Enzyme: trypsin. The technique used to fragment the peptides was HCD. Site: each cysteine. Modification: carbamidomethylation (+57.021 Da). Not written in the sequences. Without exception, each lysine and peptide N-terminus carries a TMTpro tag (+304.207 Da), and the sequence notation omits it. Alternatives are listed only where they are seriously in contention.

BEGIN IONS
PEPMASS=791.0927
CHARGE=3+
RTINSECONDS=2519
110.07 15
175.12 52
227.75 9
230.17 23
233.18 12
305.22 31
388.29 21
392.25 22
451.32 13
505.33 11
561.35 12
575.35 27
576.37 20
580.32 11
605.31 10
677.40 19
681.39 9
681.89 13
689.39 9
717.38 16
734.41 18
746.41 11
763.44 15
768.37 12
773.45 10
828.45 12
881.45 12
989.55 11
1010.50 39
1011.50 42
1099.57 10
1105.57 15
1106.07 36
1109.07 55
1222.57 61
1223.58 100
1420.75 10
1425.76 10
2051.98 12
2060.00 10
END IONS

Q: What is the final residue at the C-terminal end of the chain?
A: Arginine [R].

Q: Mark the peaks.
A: y1 at 175.12, y5 at 605.31, y6 at 768.37, y7 at 881.45, y8 at 1010.50, y10 at 1222.57, b1 at 392.25, b3 at 580.32, b4 at 717.38, b5^2 at 575.35, b7^2 at 681.39, a4 at 689.39, Imm-H at 110.07, intact tag at 305.22, b7^2 isotope at 681.89, y8 isotope at 1011.50

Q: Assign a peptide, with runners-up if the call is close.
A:
- STSHKPDEIYGMIER: 99%

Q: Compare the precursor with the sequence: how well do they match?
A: Error +2.7 ppm vs. calculated m/z 791.0906.

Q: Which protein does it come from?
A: N(6)-adenosine-methyltransferase catalytic subunit METTL3 (METTL3, Q86U44), residues 509 to 523.

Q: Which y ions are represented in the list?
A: y1, y5, y6, y7, y8 and y10.